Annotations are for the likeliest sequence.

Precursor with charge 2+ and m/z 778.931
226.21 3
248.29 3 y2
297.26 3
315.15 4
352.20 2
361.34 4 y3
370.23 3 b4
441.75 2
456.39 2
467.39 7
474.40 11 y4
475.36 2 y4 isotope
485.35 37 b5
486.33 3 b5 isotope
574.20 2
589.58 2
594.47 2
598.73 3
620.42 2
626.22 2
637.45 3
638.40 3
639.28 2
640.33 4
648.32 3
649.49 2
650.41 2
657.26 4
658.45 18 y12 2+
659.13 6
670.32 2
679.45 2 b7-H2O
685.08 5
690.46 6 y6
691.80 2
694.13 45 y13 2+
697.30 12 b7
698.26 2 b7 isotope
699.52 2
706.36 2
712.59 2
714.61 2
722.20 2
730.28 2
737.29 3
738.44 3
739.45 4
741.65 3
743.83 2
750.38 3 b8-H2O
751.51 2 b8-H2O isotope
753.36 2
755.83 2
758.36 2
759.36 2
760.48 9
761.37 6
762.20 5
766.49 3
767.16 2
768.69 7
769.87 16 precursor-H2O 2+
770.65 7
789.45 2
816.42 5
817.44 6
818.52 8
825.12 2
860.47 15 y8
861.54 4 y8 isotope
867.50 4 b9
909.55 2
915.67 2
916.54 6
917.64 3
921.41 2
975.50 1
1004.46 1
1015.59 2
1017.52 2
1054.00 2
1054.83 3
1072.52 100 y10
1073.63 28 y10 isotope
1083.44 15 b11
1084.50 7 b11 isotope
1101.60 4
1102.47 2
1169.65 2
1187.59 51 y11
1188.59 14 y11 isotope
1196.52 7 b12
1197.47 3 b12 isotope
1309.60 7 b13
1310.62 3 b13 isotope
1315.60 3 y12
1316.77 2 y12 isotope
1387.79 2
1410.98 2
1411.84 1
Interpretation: AVAKDPDAVTDILTK (prob. 99%)
Modifications: none; Formula: C68H117N17O24; Explained intensity: 68%; Backbone bonds with an ion: 9 of 14; Precursor neutral mass: 1555.847 Da; Residues the ladder does not order: A1-V2, P6-D7, A8-V9, T10-D11, T14-K15

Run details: Species listed for the study: Bathymodiolus thermophilus and Bathymodiolus azoricus. Experimental condition: material: gill tissue. The protease here was trypsin. MS2 resolution: low (0.5 m/z tolerance).